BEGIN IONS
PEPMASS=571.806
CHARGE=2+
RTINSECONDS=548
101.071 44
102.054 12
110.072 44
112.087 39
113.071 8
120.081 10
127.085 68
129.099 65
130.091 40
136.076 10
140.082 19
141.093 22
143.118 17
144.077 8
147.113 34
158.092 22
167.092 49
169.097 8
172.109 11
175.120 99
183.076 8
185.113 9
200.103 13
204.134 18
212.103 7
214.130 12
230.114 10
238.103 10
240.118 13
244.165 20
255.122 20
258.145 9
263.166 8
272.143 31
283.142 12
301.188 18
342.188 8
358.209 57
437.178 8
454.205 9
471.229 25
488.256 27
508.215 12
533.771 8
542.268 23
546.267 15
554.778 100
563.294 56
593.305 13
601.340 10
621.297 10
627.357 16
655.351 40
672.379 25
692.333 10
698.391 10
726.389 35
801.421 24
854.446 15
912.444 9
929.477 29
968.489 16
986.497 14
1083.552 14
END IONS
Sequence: [+57.0215]-RQEAIAQNR
Probability correct: 0.70
Observed mass: 1141.597 Da
Annotated peaks: 101.071 (Imm-Q); 102.054 (Imm-E); 112.087 (Imm-R-NH3); 158.092 (y1-NH3+); 175.120 (y1+); 214.130 (b1+); 342.188 (b2+); 454.205 (b3-NH3+); 471.229 (b3+); 488.256 (y4+); 542.268 (b4+); 563.294 (prec-NH3++); 601.340 (y5+); 627.357 (a5+); 655.351 (b5+); 672.379 (y6+); 698.391 (a6+); 726.389 (b6+); 801.421 (y7+); 854.446 (b7+); 912.444 (y8-NH3+); 929.477 (y8+); 968.489 (b8+)

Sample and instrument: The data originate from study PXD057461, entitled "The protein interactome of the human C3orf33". The sample was sourced from Homo sapiens. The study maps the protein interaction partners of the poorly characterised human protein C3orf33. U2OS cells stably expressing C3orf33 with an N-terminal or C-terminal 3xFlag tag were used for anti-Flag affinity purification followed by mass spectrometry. Sample conditions: strain: U2OS; material: cells; genotype: stable expression of 3xFlag-tagged C3orf33; treatment: anti-Flag affinity purification; medium: DMEM high glucose with 10% FBS; extract: anti-Flag bead eluate (3xFlag peptide competition). Digested with trypsin. Instrument for these spectra: Q Exactive.